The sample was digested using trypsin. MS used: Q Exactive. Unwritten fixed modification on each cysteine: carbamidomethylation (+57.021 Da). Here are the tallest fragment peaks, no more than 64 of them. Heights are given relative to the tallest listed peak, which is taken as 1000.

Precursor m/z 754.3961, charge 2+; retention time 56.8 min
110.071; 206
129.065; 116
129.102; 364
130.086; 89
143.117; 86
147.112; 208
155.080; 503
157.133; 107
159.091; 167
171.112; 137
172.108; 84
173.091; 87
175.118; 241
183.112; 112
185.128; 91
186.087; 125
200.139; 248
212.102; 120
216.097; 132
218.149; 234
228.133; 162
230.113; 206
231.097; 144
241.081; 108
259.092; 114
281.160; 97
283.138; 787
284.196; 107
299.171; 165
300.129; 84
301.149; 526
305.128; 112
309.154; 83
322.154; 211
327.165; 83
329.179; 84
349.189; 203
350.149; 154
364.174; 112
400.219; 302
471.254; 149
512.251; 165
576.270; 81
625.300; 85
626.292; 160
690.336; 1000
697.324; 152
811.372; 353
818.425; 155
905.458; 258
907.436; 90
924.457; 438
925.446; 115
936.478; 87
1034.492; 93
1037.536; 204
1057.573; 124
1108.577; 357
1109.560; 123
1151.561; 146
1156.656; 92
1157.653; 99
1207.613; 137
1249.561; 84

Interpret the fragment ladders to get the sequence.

Precursor record: m/z 754.3961 | charge 2+ | neutral mass 1506.778 Da.

y ladder, starting at 19.018 for water plus a proton, read from the C-terminus:
y1 147.112: +128.094 = K
y2 218.149: +71.037 = A
y3 349.189: +131.040 = M
y4 512.251: +163.062 = Y
y5 626.292: +114.041 = N
y6 697.324: +71.032 = A
y7 811.372: +114.048 = N
y8 924.457: +113.085 = L/I
y9 1037.536: +113.079 = L/I
y10 1108.577: +71.041 = A
How far from the last y ion to MH+? 399.21 = a gap that this step does not resolve

b ladder, read from the N-terminal end, beginning with a proton (1.007):
b2 173.091: +172.084 = possibly A + T
b3 301.149: +128.058 = Q
b4 400.219: +99.070 = V
b5 471.254: +71.035 = A

Together the steps give <gap 172.084>QVALLNANYMAK, with each open stretch written as its mass. L is written for L/I.

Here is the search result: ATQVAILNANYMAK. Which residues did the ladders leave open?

AT accounts for the 172.084 gap (calc. 172.085).
The whole peptide comes to 1506.786 Da, against 1506.778 measured.

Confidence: 99%
Assignments: y1 147.11 | y2 218.15 | y3 349.19 | y4 512.25 | y5 626.29 | y6 697.32 | y7 811.37 | y8 924.46 | y9 1037.54 | y10 1108.58 | b2 173.09 | b3 301.15 | b4 400.22 | b5 471.25 | y1-H2O 129.10 | y1-NH3 130.09 | y2-H2O 200.14 | y8-NH3 907.44 | b2-H2O 155.08 | b3-H2O 283.14 | internal VA-CO 143.12 | internal AI-CO 157.13 | internal VA 171.11 | internal AI 185.13 | internal NA 186.09 | internal TQ-H2O 212.10 | internal QV 228.13 | internal TQ 230.11 | internal VAI 284.20 | internal QVA 299.17 | internal NAN 300.13 | internal TQV 329.18